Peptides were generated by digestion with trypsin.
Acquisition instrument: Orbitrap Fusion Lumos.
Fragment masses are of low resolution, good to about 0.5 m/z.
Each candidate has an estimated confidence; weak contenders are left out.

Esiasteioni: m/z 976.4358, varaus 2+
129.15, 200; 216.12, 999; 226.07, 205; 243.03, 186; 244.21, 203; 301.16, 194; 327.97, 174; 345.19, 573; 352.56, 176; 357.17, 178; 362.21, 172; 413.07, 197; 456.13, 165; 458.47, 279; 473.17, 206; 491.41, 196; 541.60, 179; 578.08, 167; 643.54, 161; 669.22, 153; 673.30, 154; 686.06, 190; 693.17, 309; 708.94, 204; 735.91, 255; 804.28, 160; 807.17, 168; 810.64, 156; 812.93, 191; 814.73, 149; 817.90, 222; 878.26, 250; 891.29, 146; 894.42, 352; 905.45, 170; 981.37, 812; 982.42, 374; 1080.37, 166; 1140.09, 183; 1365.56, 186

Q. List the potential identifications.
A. TNELEGNNVSSNDSESQK (99%)

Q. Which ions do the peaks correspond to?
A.
mz,ion
216.12,b(2)
981.37,y(9)
345.19,b(3)
982.42,y(9) M+1
894.42,y(8)
693.17,y(6)
458.47,b(4)
473.17,y(4)-H2O
129.15,y(1)-H2O
491.41,y(4) or y(9)²⁺
1365.56,y(13)
327.97,b(3)-NH3
362.21,y(3)
807.17,y(7)
578.08,y(5)
1080.37,y(10)
804.28,y(15)²⁺

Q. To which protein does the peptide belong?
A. Chromatin-remodeling ATPase INO80 (INO80, P53115), residues 601 to 618.

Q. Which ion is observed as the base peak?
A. The peak at m/z 216.12 is b(2): the first 2 residues (TN), charge 1+.

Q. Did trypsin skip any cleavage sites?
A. No, none.

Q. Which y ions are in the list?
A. y3, y5, y6, y7, y8, y9, y10, y13 and y15.